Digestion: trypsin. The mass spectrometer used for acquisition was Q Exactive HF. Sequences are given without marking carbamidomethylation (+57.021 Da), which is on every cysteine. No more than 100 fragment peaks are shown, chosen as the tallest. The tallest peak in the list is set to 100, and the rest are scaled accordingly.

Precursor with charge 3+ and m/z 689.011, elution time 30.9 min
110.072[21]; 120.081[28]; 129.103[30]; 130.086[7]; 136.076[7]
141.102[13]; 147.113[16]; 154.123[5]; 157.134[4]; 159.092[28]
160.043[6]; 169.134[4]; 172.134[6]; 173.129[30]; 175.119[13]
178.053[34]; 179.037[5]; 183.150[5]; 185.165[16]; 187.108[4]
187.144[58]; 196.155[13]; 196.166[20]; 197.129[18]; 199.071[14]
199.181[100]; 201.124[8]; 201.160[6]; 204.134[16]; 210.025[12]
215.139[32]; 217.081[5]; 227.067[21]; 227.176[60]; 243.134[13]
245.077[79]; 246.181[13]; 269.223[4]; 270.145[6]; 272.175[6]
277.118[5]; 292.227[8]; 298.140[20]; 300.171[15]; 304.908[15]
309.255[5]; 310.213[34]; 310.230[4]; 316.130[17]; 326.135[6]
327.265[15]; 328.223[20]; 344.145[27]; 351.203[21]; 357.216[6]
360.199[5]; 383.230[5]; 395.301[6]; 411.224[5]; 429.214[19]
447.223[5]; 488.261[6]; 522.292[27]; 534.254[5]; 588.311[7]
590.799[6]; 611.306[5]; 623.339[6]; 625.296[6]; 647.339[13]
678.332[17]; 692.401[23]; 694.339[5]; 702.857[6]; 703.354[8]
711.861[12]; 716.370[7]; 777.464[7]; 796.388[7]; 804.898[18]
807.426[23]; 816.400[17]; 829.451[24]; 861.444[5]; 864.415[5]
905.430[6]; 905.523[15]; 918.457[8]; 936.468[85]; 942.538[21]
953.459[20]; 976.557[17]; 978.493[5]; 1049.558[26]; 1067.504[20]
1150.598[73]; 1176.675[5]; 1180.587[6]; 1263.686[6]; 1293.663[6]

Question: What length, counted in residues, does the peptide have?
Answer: It has 17 residues.

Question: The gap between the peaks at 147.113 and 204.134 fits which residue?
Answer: Delta = 57.021; match: glycine (G) (residue mass 57.021).

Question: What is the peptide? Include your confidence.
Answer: EDVIWELLNHAQEHFGK
Probability: 99%

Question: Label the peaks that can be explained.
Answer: 147.113 = y1+, 204.134 = y2+, 351.203 = y3+, 488.261 = y4+, 816.400 = y7+, 953.459 = y8+, 1067.504 = y9+, 534.254 = y9++, 1180.587 = y10+, 590.799 = y10++, 1293.663 = y11+, 647.339 = y11++, 711.861 = y12++, 804.898 = y13++, 861.444 = y14++, 245.077 = b2+, 344.145 = b3+, 129.103 = y1-H2O+, 130.086 = y1-NH3+, 187.108 = y2-NH3+, 702.857 = y12-H2O++, 703.354 = y12-NH3++, 796.388 = y13-NH3++, 227.067 = b2-H2O+, 326.135 = b3-H2O+, 625.296 = b5-H2O+, 217.081 = a2+, 429.214 = internal-IWE, 110.072 = imm(H), 120.081 = imm(F), 159.092 = imm(W)

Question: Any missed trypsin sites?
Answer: It has none.

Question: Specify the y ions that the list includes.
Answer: y1, y2, y3, y4, y7, y8, y9, y10, y11, y12, y13 and y14.